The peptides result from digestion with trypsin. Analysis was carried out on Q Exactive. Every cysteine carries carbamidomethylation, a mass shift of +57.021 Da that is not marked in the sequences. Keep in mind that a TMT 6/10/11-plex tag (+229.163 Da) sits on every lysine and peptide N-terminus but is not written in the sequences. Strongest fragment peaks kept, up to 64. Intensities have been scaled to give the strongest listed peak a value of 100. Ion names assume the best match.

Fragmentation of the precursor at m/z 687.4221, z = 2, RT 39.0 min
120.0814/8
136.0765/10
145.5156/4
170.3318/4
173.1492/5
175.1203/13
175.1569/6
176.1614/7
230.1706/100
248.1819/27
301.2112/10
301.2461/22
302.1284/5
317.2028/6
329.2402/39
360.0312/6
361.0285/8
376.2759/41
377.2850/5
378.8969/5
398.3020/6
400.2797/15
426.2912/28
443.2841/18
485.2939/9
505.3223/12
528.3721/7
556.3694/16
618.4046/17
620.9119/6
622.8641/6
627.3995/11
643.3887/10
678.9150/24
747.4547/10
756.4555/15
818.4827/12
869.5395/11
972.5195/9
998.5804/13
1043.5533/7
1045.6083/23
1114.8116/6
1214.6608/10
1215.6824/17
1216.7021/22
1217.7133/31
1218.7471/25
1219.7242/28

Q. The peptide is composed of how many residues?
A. It contains 8 residues.

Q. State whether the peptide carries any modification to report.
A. No.

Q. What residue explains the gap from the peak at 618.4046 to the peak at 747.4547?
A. The gap is 129.0501, which matches glutamate (E), residue mass 129.0426.

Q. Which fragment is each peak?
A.
230.1706 intact tag
301.2461 a1
329.2402 b1
376.2759 y1
443.2841 b2
505.3223 y2
528.3721 a3
556.3694 b3
618.4046 y3
627.3995 b4
678.9150 parent-17^2
747.4547 y4
756.4555 b5
818.4827 y5
869.5395 b6
998.5804 b7
1045.6083 y7

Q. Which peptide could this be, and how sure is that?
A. VNLAELEK (99%)

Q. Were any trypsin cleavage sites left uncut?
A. No.

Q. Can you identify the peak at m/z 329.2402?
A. It is b1 at m/z 329.2402: the first residue (V), charge 1+.